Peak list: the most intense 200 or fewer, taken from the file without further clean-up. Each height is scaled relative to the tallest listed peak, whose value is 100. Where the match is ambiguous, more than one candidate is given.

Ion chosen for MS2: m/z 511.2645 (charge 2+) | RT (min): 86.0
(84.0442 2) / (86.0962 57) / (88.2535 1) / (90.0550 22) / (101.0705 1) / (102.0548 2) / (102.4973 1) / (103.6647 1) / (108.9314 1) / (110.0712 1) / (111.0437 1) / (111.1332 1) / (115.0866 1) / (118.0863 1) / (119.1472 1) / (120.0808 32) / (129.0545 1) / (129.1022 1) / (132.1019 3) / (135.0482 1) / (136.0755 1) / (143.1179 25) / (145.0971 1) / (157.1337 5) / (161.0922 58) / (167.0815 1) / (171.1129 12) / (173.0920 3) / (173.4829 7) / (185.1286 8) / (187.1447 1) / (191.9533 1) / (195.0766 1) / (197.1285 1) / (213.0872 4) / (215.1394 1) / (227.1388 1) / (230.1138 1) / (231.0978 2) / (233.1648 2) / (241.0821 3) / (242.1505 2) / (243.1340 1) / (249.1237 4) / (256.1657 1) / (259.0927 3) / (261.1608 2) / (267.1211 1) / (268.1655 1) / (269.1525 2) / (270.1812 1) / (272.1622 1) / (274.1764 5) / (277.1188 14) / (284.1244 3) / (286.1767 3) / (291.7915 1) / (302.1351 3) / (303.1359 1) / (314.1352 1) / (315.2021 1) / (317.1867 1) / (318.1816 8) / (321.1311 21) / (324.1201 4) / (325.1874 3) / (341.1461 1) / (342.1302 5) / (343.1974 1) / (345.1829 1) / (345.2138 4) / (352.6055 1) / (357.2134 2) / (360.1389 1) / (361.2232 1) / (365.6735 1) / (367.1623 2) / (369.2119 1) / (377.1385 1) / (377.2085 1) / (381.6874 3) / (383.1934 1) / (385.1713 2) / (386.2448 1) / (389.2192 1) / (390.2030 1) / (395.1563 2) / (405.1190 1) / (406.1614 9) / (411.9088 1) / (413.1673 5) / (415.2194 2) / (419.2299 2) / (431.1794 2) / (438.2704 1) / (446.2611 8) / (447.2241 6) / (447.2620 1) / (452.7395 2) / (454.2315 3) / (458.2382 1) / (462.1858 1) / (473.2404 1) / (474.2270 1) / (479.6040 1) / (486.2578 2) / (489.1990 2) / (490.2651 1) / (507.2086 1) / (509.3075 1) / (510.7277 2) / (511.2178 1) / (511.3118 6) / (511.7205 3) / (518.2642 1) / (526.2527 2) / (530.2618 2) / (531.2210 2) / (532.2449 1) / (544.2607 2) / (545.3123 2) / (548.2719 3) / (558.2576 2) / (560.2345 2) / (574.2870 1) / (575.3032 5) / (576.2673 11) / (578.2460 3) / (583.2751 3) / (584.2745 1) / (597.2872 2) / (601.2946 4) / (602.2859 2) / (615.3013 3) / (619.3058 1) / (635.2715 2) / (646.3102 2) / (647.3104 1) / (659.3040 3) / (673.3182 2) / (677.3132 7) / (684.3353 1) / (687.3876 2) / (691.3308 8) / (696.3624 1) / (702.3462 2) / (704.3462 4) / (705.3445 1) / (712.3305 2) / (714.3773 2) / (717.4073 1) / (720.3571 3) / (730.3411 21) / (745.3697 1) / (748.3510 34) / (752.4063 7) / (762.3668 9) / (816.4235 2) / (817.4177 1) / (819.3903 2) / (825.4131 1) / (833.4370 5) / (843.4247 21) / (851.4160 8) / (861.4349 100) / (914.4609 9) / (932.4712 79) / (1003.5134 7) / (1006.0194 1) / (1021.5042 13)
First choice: GLFEETALAA
Estimated probability: 99%
Other possibilities: none close
Modified residues: none | Molecular formula: C46H72N10O16 | Monoisotopic mass: 1020.5128 Da | Mass error: +1.6 ppm | Matched intensity: 74% | Cleavages seen: 8 of 9 | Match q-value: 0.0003 | Order taken from the database: G1-L2
What each peak is: 84.0442 [imm. E-18], 86.0962 [imm. L/I], 90.0550 [y1], 102.0548 [imm. E], 120.0808 [imm. F], 143.1179 [a2], 145.0971 [internal TA-28], 157.1337 [internal AL-28], 161.0922 [y2], 171.1129 [b2], 173.0920 [internal TA], 185.1286 [internal AL], 213.0872 [internal ET-18], 231.0978 [internal ET], 233.1648 [internal LF-28], 241.0821 [internal EE-18], 249.1237 [internal FE-28], 256.1657 [y3-18], 259.0927 [internal EE], 261.1608 [internal LF], 268.1655 [internal TAL-18], 274.1764 [y3], 277.1188 [internal FE], 284.1244 [internal ETA-18], 286.1767 [internal TAL], 302.1351 [internal ETA], 303.1359 [internal ETA isotope], 318.1816 [b3], 342.1302 [internal EET-18], 345.2138 [y4], 357.2134 [internal TALA], 360.1389 [internal EET], 390.2030 [internal LFE], 406.1614 [internal FEE], 415.2194 [internal ETAL], 419.2299 [a4], 431.1794 [internal EETA], 446.2611 [y5], 447.2241 [b4], 447.2620 [y5 isotope], 507.2086 [internal FEET], 548.2719 [a5], 558.2576 [b5-18], 575.3032 [y6], 576.2673 [b5], 659.3040 [b6-18], 677.3132 [b6], 704.3462 [y7], 705.3445 [y7 isotope], 720.3571 [a7], 730.3411 [b7-18], 748.3510 [b7], 833.4370 [a8], 843.4247 [b8-18], 851.4160 [y8], 861.4349 [b8], 914.4609 [b9-18], 932.4712 [b9]

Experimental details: Derived from Homo sapiens. Protease: none. The instrument used was Orbitrap Fusion.